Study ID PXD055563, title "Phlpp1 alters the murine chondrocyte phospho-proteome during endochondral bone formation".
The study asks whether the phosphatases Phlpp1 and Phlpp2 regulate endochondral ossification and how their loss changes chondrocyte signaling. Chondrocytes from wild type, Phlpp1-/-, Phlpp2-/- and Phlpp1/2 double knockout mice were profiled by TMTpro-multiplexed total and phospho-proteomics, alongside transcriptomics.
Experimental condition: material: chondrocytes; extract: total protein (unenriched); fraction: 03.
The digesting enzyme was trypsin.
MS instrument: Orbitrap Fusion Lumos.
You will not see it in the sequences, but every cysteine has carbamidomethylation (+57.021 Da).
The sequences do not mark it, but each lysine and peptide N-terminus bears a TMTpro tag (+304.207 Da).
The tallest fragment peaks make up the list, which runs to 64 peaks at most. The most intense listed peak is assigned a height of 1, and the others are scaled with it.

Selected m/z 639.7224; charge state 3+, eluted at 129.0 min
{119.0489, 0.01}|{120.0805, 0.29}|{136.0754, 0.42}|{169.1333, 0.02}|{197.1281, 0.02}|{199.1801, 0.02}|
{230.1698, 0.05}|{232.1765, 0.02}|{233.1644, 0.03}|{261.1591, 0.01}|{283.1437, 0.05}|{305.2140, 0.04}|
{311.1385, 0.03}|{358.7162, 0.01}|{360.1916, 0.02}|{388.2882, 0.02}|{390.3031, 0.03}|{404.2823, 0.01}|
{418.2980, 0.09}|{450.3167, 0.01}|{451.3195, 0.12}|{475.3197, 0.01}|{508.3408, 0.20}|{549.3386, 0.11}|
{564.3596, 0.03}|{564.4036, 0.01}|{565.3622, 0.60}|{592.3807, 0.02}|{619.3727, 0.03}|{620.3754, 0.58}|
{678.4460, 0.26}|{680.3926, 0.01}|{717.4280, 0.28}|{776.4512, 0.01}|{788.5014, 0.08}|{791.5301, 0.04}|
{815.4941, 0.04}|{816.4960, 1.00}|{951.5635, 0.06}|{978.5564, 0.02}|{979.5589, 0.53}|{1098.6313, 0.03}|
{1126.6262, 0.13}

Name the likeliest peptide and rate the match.
1) IMAPVYFILGGK: high

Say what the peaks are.
imm F (120.08), imm Y (136.08), int PV-CO (169.13), int PV (197.13), int FI-CO (233.16), int FI (261.16), int YF-CO (283.14), cleaved tag (305.21), int YF (311.14), int PVY (360.19), a1 (390.30), b1 (418.30), y1 (451.32), y2 (508.34), b2 (549.34), y3 (565.36), a3 (592.38), b3 (620.38), y4 (678.45), b4 (717.43), a5 (788.50), y5 (791.53), b5 (816.50), a6 (951.56), b6 (979.56), a7 (1098.63), b7 (1126.63)